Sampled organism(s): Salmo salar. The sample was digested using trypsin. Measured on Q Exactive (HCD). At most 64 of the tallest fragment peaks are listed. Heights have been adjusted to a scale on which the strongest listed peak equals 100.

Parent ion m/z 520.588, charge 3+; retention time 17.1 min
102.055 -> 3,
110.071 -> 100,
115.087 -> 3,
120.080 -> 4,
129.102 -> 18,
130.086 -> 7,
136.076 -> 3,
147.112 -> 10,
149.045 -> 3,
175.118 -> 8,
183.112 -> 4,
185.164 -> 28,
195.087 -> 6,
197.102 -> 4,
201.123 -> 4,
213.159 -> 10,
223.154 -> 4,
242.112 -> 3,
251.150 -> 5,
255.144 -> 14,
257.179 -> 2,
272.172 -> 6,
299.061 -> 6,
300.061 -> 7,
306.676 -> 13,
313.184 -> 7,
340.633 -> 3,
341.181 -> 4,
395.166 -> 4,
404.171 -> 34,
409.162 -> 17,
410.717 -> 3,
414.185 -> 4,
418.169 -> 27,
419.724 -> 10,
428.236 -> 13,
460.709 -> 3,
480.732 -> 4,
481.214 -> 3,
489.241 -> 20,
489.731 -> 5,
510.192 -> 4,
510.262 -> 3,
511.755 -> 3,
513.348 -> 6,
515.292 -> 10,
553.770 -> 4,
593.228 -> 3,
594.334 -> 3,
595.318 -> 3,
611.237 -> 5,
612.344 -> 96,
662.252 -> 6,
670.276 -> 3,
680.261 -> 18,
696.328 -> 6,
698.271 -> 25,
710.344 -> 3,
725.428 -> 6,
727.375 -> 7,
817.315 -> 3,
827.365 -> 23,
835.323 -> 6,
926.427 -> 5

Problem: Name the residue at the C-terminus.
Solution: Arginine, R.

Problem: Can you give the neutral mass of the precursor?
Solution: Multiplying (m/z − 1.00728) by 3 gives a neutral mass of 1558.742 Da.

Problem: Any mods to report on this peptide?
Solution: Yes. What should be reported: deamidation on Q5.

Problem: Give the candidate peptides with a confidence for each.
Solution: HGGEQ[+0.9840]TSHIPSGVPR [0.95]

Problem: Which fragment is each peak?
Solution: immonium E (102.06), immonium H (110.07), y1 (175.12), b2 (195.09), HI-CO internal (223.15), PSG internal (242.11), HI internal (251.15), y2-NH3 (255.14), y2 (272.17), y6^2 (306.68), b7-H2O^2 (340.63), PSGV internal (341.18), b8-H2O^2 (409.16), b8^2 (418.17), b5 (510.19), y5 (515.29), b6-H2O (593.23), y6-H2O (594.33), y6-NH3 (595.32), b6 (611.24), y6 (612.34), a7 (670.28), b7-H2O (680.26), b7 (698.27), y7 (725.43), b8-H2O (817.32), b8 (835.32)